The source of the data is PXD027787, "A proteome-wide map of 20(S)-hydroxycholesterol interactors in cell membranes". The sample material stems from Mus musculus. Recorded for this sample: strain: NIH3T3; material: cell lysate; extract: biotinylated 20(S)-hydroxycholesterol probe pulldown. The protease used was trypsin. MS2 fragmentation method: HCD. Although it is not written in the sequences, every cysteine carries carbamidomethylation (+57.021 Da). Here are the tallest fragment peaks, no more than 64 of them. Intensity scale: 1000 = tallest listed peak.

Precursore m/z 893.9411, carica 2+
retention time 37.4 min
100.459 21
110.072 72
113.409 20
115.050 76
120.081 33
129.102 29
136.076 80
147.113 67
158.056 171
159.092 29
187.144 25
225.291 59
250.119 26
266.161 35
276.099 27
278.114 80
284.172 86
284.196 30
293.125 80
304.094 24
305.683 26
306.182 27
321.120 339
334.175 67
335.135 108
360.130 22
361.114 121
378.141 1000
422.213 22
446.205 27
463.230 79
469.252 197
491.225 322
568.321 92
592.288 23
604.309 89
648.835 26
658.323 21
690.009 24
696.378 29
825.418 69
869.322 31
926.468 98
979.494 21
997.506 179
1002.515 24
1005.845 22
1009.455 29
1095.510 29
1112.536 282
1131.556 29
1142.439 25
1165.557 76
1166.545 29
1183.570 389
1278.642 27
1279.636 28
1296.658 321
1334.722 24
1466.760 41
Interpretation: [Carbamyl]-NYGILADATEQVGQHK - 85%
Mods: carbamylation on the N-terminus; Molecular formula: C76H119N23O27; Calculated mass: 1785.8646 Da; Error: +1.7 ppm; Intensity explained: 86%; From protein: Apoptosis inhibitor 5 (Api5, O35841); Protein positions: 10-25; Species: Mus musculus; Order not fixed by the main ion series: G13-Q14
Assigned peaks:
100.459 21 <?>
110.072 72 <immonium H>
113.409 20 <?>
115.050 76 <?>
120.081 33 <?>
129.102 29 <y1-18>
136.076 80 <immonium Y>
147.113 67 <y1>
158.056 171 <b1>
159.092 29 <?>
187.144 25 <?>
225.291 59 <?>
250.119 26 <?>
266.161 35 <y2-18>
276.099 27 <?>
278.114 80 <?>
284.172 86 <y2>
284.196 30 <internal GIL>
293.125 80 <a2>
304.094 24 <b2-17>
305.683 26 <?>
306.182 27 <?>
321.120 339 <b2>
334.175 67 <internal YGI>
335.135 108 <?>
360.130 22 <b3-18>
361.114 121 <b3-17>
378.141 1000 <b3>
422.213 22 <internal VGQH>
446.205 27 <?>
463.230 79 <a4>
469.252 197 <y4>
491.225 322 <b4>
568.321 92 <y5>
592.288 23 <y11(2+)>
604.309 89 <b5>
648.835 26 <y12(2+)>
658.323 21 <b6-17>
690.009 24 <?>
696.378 29 <y6>
825.418 69 <y7>
869.322 31 <?>
926.468 98 <y8>
979.494 21 <y9-18>
997.506 179 <y9>
1002.515 24 <?>
1005.845 22 <?>
1009.455 29 <?>
1095.510 29 <y10-17>
1112.536 282 <y10>
1131.556 29 <?>
1142.439 25 <?>
1165.557 76 <y11-18>
1166.545 29 <y11-17>
1183.570 389 <y11>
1278.642 27 <y12-18>
1279.636 28 <y12-17>
1296.658 321 <y12>
1334.722 24 <?>
1466.760 41 <y14>